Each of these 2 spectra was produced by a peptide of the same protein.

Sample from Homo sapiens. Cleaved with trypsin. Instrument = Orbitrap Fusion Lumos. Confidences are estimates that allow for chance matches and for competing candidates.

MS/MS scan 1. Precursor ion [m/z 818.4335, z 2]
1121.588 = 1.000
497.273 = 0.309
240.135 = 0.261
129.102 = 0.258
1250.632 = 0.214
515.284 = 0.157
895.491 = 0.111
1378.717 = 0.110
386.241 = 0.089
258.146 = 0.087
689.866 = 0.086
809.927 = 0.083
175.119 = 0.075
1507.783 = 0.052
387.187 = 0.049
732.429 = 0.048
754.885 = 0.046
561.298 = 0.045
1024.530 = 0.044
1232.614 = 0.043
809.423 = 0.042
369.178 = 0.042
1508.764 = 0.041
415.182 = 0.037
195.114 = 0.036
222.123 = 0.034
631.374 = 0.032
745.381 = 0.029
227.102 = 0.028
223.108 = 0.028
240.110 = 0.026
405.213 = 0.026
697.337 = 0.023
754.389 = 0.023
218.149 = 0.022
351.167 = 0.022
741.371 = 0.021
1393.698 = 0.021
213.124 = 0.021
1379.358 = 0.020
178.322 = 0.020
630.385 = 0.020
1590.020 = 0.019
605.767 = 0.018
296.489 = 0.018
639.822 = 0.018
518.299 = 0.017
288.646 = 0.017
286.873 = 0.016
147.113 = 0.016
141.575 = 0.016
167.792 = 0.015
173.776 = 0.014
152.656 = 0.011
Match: KEKEPEYTLLTER
Confidence: 99%
Fragment assignments: 175.12 (y1+), 227.10 (int. EP), 240.14 (b2-H2O+), 258.15 (b2+), 369.18 (int. EKE-H2O), 386.24 (b3+), 387.19 (int. EKE), 405.21 (y3+), 497.27 (b4-H2O+), 515.28 (b4+), 518.30 (y4+), 561.30 (y9++), 631.37 (y5+), 689.87 (y11++), 732.43 (y6+), 745.38 (y12-H2O++), 754.39 (y12++), 809.93 (parent-NH3++), 895.49 (y7+), 1024.53 (y8+), 1121.59 (y9+), 1232.61 (y10-H2O+), 1250.63 (y10+), 1378.72 (y11+), 1507.78 (y12+)

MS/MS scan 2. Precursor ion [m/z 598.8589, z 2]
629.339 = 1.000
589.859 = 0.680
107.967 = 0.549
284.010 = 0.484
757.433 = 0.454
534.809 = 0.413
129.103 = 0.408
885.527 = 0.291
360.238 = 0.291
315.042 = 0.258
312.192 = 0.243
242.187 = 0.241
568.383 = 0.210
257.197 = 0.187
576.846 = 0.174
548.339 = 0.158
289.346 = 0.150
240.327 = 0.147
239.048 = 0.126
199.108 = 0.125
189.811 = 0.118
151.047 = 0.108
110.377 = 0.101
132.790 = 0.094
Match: TPIKKPGDGRK
Confidence: 99%
Fragment assignments: 129.10 (y1-H2O+), 199.11 (b2+), 242.19 (int. IK), 257.20 (int. KK), 312.19 (b3+), 360.24 (y3+), 548.34 (y10++), 568.38 (b5+), 589.86 (parent-H2O++), 629.34 (y6+), 757.43 (y7+), 885.53 (y8+)

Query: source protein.
Double-stranded RNA-binding protein Staufen homolog 1 (STAU1, O95793).

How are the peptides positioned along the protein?
KEKEPEYTLLTER (299-311), TPIKKPGDGRK (372-382).

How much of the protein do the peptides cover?
24 of 577 amino acid residues (4%).